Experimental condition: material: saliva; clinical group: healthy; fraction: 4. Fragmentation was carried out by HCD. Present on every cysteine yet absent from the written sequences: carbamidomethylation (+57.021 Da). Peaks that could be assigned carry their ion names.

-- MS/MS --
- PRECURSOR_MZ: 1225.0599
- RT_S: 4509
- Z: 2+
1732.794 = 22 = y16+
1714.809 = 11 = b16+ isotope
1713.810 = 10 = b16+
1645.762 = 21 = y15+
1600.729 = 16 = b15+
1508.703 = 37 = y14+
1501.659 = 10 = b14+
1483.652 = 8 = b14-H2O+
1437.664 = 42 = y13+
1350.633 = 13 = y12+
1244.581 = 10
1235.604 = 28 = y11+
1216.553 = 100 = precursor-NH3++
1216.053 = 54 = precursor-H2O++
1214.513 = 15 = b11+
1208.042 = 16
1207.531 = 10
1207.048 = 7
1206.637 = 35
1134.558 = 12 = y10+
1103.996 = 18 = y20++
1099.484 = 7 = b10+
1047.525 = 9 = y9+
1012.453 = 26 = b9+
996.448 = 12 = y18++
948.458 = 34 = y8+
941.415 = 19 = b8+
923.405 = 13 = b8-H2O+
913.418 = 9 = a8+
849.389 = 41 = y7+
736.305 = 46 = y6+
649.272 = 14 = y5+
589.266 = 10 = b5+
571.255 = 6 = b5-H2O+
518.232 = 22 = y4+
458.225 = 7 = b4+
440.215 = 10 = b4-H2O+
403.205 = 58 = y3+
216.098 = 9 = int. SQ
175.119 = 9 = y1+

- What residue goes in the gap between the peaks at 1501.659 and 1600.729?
  The gap is 99.070, which matches valine (V), residue mass 99.068.

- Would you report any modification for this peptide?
  No, nothing to report.

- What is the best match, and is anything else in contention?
  ELSQMQSHASDTSVVLSMDNNR, probability 99%

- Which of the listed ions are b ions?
  b4, b5, b8, b9, b10, b11, b14, b15 and b16.

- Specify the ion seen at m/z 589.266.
  What appears at m/z 589.266 is b5+, namely the first 5 residues (ELSQM), charge 1+.